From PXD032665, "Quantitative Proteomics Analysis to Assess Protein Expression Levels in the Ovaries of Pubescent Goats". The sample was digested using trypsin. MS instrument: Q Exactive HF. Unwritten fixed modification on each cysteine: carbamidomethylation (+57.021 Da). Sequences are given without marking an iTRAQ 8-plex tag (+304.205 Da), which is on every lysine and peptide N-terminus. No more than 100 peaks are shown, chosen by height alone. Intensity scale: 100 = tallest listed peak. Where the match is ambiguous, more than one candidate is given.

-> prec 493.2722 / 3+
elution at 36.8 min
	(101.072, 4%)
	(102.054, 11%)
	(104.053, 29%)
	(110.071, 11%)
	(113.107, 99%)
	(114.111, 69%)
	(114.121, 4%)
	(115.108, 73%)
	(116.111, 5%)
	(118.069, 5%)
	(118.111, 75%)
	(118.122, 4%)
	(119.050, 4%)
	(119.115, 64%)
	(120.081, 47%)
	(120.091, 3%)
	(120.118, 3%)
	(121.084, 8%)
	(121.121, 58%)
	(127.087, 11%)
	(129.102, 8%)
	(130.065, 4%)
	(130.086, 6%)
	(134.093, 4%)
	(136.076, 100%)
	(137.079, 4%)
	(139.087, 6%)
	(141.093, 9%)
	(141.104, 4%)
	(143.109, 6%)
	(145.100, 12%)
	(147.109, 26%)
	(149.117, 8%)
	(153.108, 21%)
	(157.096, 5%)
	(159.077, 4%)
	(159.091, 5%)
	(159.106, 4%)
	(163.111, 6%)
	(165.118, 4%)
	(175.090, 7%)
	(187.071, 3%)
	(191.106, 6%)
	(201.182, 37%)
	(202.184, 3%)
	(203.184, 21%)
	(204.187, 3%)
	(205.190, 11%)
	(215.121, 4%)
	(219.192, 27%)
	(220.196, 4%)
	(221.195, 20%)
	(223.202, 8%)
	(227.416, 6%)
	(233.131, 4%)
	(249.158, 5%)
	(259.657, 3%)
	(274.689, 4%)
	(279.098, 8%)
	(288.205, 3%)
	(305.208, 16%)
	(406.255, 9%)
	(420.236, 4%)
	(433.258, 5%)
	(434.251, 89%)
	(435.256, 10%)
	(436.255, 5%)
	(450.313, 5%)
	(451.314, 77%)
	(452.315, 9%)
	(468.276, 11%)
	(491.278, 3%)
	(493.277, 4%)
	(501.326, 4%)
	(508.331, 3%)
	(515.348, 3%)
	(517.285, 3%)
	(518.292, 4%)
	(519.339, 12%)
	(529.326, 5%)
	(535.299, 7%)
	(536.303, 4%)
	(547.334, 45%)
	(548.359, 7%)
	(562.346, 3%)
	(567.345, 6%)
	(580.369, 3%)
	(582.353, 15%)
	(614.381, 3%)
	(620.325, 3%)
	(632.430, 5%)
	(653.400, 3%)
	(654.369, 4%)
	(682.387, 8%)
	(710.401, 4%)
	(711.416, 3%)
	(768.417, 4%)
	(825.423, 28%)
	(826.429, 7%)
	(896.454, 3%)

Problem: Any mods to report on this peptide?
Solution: No, nothing to report.

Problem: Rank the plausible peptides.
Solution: ELYDAMK
Estimated confidence: 90%

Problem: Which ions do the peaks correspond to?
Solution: immonium E at 102.054; immonium M at 104.053; reporter ion at 113.107; reporter ion at 114.111; reporter ion at 114.121; reporter ion at 115.108; reporter ion at 116.111; reporter ion at 118.111; reporter ion at 118.122; reporter ion at 119.115; reporter ion at 120.118; reporter ion at 121.121; immonium Y at 136.076; immonium Y iso1 at 137.079; int(DA-CO) at 159.077; int(DA) at 187.071; int(YD) at 279.098; whole tag at 305.208; a1 at 406.255; b1 at 434.251; b1 iso1 at 435.256; b1 iso2 at 436.255; y1 at 451.314; y1 iso1 at 452.315; precursor³⁺ at 493.277; a2 at 519.339; b2-H2O at 529.326; b2 at 547.334; y2 at 582.353; b3 at 710.401; y4 at 768.417; b4 at 825.423; b4 iso1 at 826.429; b5 at 896.454

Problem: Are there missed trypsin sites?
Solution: Missed sites: 0.

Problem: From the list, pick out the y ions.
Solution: y1, y2 and y4.